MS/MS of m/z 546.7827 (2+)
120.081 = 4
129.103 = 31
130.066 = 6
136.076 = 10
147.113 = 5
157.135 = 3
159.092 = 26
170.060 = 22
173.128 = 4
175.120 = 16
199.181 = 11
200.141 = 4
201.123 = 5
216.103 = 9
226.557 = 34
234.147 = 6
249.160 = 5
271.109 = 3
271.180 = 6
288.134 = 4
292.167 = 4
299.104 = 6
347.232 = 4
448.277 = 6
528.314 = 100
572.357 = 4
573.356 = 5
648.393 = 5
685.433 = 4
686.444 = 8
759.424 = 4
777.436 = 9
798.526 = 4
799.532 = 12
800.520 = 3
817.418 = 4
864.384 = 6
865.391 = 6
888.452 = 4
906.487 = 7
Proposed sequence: WEESITLSK
How sure: high
Mods: none
Monoisotopic mass: 1091.5499 Da
Error: +0.9 ppm
Bonds covered: 7 of 8
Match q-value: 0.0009
From protein: Clathrin heavy chain (FOMPIDRAFT_98027, S8FRR9)
Residues the ladder does not order: S4-I5
Explained peaks:
120.081 = 4 "?"
129.103 = 31 "y1-H2O"
130.066 = 6 "?"
136.076 = 10 "?"
147.113 = 5 "y1"
157.135 = 3 "?"
159.092 = 26 "W immonium"
170.060 = 22 "?"
173.128 = 4 "?"
175.120 = 16 "?"
199.181 = 11 "?"
200.141 = 4 "?"
201.123 = 5 "?"
216.103 = 9 "?"
226.557 = 34 "?"
234.147 = 6 "y2"
249.160 = 5 "?"
271.109 = 3 "?"
271.180 = 6 "?"
288.134 = 4 "a2"
292.167 = 4 "?"
299.104 = 6 "?"
347.232 = 4 "y3"
448.277 = 6 "y4"
528.314 = 100 "?"
572.357 = 4 "?"
573.356 = 5 "?"
648.393 = 5 "y6"
685.433 = 4 "?"
686.444 = 8 "?"
759.424 = 4 "y7-H2O"
777.436 = 9 "y7"
798.526 = 4 "?"
799.532 = 12 "?"
800.520 = 3 "?"
817.418 = 4 "?"
864.384 = 6 "?"
865.391 = 6 "?"
888.452 = 4 "?"
906.487 = 7 "y8"

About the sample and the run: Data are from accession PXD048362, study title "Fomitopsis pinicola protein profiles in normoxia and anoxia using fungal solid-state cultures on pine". Taxon: Fomitopsis pinicola. The digesting enzyme was trypsin. Instrument | Orbitrap Exploris 480.